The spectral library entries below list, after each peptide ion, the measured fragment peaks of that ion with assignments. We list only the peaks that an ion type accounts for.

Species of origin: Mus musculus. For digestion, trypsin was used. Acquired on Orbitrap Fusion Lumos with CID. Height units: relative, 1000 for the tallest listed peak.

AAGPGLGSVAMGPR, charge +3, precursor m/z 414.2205
230.621   94 (y4^2);
266.140   204 (y5^2);
272.173   88 (y2);
315.675   71 (y6^2);
329.195   1000 (y3);
387.703   80 (y8^2);
408.219   294 (precursor-18^3);
460.236   529 (y4);
531.274   421 (y5);
540.786   92 (y12-18^2);
549.792   122 (y12^2);
710.384   201 (b9);
781.422   404 (b10)
Reliability: 0.99

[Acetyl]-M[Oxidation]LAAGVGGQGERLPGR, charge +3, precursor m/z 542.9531
190.054   128 (b1);
299.694   11 (y5^2);
303.139   111 (b2);
329.194   27 (y3);
364.216   20 (y6^2);
374.176   219 (b3);
392.727   64 (y7^2);
445.213   227 (b4);
479.938   157 (y15^3);
485.267   162 (y9^2);
502.237   77 (b5);
513.778   367 (y10^2);
521.621   42 (precursor-64^3);
536.950   77 (precursor-18^3);
563.312   82 (y11^2);
591.823   559 (y12^2);
593.289   16 (b12^2);
601.304   164 (b6);
627.342   451 (y13^2);
630.331   37 (a7);
649.834   22 (b13^2);
658.326   88 (b7);
662.861   401 (y14^2);
710.893   17 (y15-17^2);
719.403   1000 (y15^2);
843.406   16 (b9);
900.431   14 (b10)
Reliability: 0.99